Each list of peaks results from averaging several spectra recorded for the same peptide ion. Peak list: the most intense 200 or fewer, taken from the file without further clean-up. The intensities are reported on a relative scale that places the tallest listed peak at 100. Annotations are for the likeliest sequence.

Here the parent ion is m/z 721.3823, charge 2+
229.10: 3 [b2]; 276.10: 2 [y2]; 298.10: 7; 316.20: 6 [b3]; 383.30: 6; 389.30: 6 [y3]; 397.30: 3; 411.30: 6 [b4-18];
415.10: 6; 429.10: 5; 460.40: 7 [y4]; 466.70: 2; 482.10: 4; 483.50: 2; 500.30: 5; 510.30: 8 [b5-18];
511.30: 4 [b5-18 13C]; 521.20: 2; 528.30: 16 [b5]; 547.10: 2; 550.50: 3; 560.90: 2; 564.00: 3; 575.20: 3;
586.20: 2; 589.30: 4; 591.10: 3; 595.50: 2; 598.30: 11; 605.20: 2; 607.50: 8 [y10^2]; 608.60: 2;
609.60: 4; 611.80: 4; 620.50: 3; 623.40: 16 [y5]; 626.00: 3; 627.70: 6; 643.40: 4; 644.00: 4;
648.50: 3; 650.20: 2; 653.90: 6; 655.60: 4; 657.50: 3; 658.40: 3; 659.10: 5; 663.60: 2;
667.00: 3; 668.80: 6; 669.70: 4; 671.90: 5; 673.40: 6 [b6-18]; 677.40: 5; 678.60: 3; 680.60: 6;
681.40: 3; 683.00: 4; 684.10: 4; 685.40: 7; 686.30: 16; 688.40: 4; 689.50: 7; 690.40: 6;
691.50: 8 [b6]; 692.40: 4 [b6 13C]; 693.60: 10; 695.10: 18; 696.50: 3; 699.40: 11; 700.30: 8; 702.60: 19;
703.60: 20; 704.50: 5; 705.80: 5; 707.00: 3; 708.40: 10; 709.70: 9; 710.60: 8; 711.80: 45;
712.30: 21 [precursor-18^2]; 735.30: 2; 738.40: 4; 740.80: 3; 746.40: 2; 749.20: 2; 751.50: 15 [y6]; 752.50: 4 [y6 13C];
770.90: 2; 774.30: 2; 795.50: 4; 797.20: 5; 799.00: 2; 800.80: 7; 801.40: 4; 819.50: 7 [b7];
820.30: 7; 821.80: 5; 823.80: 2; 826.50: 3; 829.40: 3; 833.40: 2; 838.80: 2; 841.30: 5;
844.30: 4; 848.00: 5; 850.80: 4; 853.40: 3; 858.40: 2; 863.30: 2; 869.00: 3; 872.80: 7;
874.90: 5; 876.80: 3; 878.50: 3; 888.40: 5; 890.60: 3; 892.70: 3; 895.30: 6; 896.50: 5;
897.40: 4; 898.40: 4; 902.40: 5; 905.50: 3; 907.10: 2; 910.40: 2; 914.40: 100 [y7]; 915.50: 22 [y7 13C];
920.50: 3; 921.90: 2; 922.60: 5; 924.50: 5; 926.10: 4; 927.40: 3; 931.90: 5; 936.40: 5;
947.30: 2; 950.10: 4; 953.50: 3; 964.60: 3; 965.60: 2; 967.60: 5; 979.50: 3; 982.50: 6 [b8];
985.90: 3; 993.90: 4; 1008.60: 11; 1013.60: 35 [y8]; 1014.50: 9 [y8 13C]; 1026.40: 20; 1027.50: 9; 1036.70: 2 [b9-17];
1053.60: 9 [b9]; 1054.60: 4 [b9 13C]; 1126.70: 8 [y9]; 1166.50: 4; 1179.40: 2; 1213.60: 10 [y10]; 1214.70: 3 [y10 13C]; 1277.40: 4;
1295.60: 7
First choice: LDSLVYQYALEK
Estimated confidence: 99%
Modifications: none
Elemental formula: C67H104N14O21
Theoretical neutral mass: 1440.7500 Da
Matched intensity: 34%
Backbone bonds with an ion: 9 of 11
Species: Schizosaccharomyces pombe

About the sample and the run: Organism(s): Schizosaccharomyces pombe. Fragmentation by CID. Fragment m/z values are accurate only to about 0.5.